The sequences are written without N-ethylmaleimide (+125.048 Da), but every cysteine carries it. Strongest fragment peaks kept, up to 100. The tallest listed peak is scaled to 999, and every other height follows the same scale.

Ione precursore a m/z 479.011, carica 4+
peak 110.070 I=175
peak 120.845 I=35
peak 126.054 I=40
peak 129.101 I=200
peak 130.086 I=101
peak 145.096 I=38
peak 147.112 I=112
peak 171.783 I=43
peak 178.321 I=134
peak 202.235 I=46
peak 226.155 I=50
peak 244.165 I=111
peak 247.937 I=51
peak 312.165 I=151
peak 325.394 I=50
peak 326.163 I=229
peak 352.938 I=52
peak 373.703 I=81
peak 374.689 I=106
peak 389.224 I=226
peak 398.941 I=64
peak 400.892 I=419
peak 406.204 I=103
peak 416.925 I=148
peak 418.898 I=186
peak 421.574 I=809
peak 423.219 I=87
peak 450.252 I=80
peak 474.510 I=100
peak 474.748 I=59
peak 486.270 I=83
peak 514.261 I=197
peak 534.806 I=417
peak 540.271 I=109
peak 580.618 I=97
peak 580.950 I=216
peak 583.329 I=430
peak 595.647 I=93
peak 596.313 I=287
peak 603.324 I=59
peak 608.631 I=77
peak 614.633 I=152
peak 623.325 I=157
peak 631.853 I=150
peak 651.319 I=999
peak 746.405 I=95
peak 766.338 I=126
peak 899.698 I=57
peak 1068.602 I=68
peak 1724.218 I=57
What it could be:
#1 DRIEHPPPPKPQTTTAK, probability 0.90
Molecular formula: C84H137N25O26
Monoisotopic mass: 1912.0167 Da
Share of listed intensity explained: 62%
Cleavages seen: 7 of 16
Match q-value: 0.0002
Neutral mass: 1912.015 Da
Order not shown by the fragments: R2-E4, P8-K10, P11-A16
Fragment assignments:
110.070,H immonium
129.101,y1-H2O
130.086,y1-NH3
147.112,y1
226.155,internal PK
326.163,b5^2+
373.703,y7^2+
374.689,b6^2+
389.224,y11^3+
421.574,y12^3+
423.219,b7^2+
450.252,y16^4+
474.510,precursor-H2O^4+
474.748,precursor-NH3^4+
514.261,b4
534.806,y10^2+
583.329,y11^2+
623.325,a5
631.853,y12^2+
651.319,b5
746.405,y7
1068.602,y10

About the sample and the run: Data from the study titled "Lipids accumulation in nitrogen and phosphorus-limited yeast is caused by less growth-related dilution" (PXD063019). Species listed for the study: Yarrowia lipolytica and Rhodotorula toruloides. Proteins were digested with trypsin. Fragmentation used: HCD.